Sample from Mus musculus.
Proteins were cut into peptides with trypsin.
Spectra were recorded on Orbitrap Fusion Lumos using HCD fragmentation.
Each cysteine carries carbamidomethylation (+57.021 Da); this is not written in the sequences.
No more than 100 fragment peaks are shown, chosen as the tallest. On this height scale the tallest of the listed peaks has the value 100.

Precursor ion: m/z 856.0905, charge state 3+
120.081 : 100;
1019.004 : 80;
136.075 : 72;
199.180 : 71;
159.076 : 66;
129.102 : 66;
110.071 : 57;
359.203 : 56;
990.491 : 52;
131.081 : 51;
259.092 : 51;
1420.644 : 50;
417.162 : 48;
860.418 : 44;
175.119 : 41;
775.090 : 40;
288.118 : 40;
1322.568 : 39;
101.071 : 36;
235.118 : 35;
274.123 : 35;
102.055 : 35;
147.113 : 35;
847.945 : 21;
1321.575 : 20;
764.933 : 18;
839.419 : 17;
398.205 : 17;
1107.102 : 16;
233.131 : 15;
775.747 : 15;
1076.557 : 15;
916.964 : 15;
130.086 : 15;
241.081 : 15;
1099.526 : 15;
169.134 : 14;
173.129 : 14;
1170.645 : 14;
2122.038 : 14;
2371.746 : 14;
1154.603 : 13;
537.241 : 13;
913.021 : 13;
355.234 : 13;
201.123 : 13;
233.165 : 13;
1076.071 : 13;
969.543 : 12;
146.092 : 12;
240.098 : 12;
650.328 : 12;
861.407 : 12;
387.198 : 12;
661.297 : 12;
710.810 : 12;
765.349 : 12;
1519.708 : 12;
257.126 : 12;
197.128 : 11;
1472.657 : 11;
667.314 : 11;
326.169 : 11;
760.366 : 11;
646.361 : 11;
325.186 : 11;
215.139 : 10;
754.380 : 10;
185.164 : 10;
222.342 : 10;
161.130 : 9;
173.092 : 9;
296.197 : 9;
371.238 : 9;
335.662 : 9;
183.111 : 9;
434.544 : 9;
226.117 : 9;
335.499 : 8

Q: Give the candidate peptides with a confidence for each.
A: SAEEIGFISLVVDSESEEEVNRK, 0.99

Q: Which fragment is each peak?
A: y1 at 147.113, y8 at 990.491, y11 at 1321.575, y11(2+) at 661.297, y12 at 1420.644, y13 at 1519.708, y13(2+) at 760.366, y15(2+) at 860.418, y16(2+) at 916.964, y18(2+) at 1019.004, b2 at 159.076, b3 at 288.118, b4 at 417.162, y1-18 at 129.102, y1-17 at 130.086, a2 at 131.081, imm E at 102.055, imm F at 120.081

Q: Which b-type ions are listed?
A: b2, b3 and b4.

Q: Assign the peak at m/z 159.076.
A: The signal at m/z 159.076 is annotated b2: the first 2 residues (SA), charge 1+.

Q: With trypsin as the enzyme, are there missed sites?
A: The enzyme failed to cut after R22, giving a count of 1.